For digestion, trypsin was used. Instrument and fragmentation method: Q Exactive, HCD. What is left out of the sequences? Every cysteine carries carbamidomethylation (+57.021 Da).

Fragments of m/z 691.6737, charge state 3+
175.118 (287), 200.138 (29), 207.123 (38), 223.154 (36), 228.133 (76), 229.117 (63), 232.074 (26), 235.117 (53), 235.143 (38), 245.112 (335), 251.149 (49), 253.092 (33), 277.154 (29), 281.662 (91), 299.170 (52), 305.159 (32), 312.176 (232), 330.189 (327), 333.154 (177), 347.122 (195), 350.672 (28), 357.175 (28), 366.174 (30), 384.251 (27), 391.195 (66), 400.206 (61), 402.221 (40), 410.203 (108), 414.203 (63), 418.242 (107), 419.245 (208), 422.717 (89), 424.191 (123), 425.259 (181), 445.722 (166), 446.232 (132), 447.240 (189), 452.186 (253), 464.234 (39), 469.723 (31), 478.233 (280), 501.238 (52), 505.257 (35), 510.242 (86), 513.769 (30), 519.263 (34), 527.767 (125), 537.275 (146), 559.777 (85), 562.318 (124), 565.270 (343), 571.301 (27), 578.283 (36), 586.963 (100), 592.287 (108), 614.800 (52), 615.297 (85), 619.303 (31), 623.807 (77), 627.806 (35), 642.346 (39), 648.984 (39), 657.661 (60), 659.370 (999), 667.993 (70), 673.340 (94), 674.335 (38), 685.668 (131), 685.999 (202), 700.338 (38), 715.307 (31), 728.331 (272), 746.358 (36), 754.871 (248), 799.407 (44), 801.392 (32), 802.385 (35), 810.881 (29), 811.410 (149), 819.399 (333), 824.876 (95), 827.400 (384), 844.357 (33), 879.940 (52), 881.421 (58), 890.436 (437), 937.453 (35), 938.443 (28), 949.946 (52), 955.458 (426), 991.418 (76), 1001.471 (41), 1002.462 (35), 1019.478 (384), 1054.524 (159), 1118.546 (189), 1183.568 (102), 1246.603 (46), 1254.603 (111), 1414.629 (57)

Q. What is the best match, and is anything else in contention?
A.
  AGADHIYVQVEACPHLHR, probability 99%

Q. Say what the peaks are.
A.
- 659.370: y5
- 890.436: y7
- 955.458: b9
- 827.400: b8
- 1019.478: y8
- 565.270: b6
- 819.399: y6
- 330.189: y5^2+
- 175.118: y1
- 478.233: b9^2+
- 728.331: b7
- 452.186: b5
- 754.871: y12^2+
- 312.176: y2
- 685.999: p-NH3^3+
- 1118.546: y9
- 425.259: y3
- 445.722: y7^2+
- 1054.524: b10
- 811.410: y13^2+
- 537.275: a6
- 685.668: p-H2O^3+
- 527.767: b10^2+
- 562.318: y4
- 424.191: a5
- 1254.603: b12
- 592.287: b11^2+
- 410.203: y6^2+
- 1183.568: b11
- 824.876: b15^2+
- 673.340: y11^2+
- 281.662: y4^2+
- 510.242: y8^2+
- 615.297: y10-NH3^2+
- 559.777: y9^2+
- 623.807: y10^2+
- 228.133: int(VQ)
- 667.993: y17^3+
- 391.195: int(YVQ)
- 229.117: int(VE)
- 414.203: b8^2+
- 881.421: b16^2+
- 1414.629: b13
- 235.117: int(PH)
- 614.800: y10-H2O^2+
- 879.940: y14^2+
- 501.238: y8-H2O^2+
- 949.946: b17^2+
- 251.149: int(HI)
- 1246.603: y10
- 799.407: a8
- 648.984: y16^3+
- 642.346: y5-NH3
- 700.338: a7
- 207.123: int(PH-CO)
- 223.154: int(HI-CO)
- 746.358: y12-NH3^2+
- 627.806: b12^2+
- 937.453: y15^2+
- 253.092: int(DH)
- 469.723: b9-NH3^2+
- 366.174: int(DHI)
- 277.154: int(IY)
- 200.138: int(VQ-CO)
- 357.175: int(QVE)
- 232.074: int(AC)